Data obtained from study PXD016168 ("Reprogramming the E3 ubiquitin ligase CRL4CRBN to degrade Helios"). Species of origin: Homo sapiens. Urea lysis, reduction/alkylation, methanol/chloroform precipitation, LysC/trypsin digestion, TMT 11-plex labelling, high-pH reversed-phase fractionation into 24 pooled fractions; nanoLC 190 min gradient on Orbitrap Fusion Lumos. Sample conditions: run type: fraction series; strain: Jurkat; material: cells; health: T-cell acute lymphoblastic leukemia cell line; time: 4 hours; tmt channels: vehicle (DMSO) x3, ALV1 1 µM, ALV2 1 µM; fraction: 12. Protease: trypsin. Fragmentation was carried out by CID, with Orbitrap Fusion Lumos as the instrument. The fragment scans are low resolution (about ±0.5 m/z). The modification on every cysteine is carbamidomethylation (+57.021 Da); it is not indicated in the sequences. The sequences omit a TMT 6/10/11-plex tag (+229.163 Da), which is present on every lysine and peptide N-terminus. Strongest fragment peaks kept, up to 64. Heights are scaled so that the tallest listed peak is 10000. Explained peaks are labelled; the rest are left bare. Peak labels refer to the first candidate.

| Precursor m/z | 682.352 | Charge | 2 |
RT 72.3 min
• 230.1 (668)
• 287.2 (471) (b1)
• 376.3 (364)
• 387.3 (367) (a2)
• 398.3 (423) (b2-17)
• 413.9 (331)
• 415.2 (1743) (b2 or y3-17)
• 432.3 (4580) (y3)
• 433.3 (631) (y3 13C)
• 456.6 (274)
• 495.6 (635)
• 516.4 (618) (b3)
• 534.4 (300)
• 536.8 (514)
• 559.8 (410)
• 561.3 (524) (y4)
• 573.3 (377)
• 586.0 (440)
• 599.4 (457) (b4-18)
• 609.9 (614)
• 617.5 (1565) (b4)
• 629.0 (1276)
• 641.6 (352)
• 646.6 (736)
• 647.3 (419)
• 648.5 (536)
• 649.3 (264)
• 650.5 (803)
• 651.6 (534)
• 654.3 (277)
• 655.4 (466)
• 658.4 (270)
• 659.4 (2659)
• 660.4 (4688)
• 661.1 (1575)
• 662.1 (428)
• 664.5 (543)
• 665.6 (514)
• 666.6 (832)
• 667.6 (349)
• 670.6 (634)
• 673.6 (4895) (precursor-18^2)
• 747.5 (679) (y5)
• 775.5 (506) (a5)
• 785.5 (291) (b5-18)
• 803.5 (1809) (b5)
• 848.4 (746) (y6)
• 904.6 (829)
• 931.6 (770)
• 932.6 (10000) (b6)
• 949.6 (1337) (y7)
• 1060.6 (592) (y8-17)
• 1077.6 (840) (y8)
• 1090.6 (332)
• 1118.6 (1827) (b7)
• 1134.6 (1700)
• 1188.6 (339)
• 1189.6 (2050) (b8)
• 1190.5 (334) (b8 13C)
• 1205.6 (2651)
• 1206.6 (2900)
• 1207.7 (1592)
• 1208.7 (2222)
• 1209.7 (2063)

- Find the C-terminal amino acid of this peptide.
  R, arginine.

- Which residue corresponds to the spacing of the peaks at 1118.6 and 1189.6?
  A residue mass of 71.0, that of alanine (A), matches the observed gap of 71.0.

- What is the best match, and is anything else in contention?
  GQTTWEWAR
Estimated confidence: 99%

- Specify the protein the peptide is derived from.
  Probable palmitoyltransferase ZDHHC24 (ZDHHC24, Q6UX98), residues 224 to 232.

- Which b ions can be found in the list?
  b1, b3, b4, b5, b6, b7 and b8.